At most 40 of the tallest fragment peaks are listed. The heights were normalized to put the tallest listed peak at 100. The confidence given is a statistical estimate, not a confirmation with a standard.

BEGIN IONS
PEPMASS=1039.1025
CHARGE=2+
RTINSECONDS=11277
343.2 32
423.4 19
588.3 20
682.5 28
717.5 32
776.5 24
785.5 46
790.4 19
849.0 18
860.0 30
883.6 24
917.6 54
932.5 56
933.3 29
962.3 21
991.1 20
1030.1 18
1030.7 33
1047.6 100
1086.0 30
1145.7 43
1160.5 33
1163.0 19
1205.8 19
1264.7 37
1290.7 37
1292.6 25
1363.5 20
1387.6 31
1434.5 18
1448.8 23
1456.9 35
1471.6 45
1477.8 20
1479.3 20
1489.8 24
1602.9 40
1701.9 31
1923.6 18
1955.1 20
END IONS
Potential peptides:
* [+229.1629]-LSGLNAFDIAEELVK[+229.1629] | 99%
Calculated mass: 2076.1873 Da
Error: +1.5 ppm
Cleavages seen: 11 of 14
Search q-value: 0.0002
Protein: Methyl-CpG-binding domain protein 3 (MBD3, O95983)
Location: 143-157
Species: Homo sapiens
Order not shown by the fragments: S2-L4, A10-E11
Labelled peaks:
588.3 y3 +LVK[+229.1629]
717.5 y4 +E
917.6 y6 +AE
1030.7 y7 +I
1145.7 y8 +D
1292.6 y9 +F
682.5 y10(2+) +A
1477.8 y11 +N
343.2 b1 +[+229.1629]-L
785.5 b6
932.5 b7 +F
1047.6 b8 +D
1160.5 b9 +I
1489.8 b12 +AEE
1602.9 b13 +L
1701.9 b14 +V
1030.1 parent-H2O(2+)
933.3 b7 isotope

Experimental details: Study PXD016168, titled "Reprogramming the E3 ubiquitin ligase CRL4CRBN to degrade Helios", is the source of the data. The sample was taken from Homo sapiens. The sample: run type: fraction series; strain: Jurkat; material: cells; health: T-cell acute lymphoblastic leukemia cell line; time: 4 hours; tmt channels: vehicle (DMSO) x3, ALV1 1 µM, ALV2 1 µM; fraction: 9. Proteins were digested with trypsin. Instrument = Orbitrap Fusion Lumos; fragmentation = CID. Fragments were measured at unit resolution, so match them within 0.5 m/z.